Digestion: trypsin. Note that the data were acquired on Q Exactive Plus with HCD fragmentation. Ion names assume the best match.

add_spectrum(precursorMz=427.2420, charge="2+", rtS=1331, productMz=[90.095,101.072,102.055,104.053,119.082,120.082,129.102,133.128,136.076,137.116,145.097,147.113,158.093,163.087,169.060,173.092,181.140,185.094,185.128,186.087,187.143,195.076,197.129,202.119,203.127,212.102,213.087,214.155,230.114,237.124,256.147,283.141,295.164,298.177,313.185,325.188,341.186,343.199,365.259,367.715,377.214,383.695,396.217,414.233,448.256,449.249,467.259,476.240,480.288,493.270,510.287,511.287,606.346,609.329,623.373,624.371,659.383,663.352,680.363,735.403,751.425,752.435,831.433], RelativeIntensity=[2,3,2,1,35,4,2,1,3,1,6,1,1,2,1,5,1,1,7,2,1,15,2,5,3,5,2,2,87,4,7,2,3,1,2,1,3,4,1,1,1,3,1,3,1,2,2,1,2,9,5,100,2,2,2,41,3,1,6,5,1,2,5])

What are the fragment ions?
185.128 y1 +R[+10.0083]; 313.185 y2 +Q; 414.233 y3 +T; 511.287 y4 +P; 256.147 y4++; 624.371 y5 +I; 752.435 y6 +Q; 230.114 b2 +TQ; 343.199 b3 +I; 735.403 y6-NH3; 367.715 y6-H2O++; 212.102 b2-H2O; 213.087 b2-NH3; 325.188 b3-H2O; 202.119 a2; 101.072 imm Q

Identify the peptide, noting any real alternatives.
TQIPTQR[+10.0083] (very high, 99%)

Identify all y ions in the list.
y1, y2, y3, y4, y5 and y6.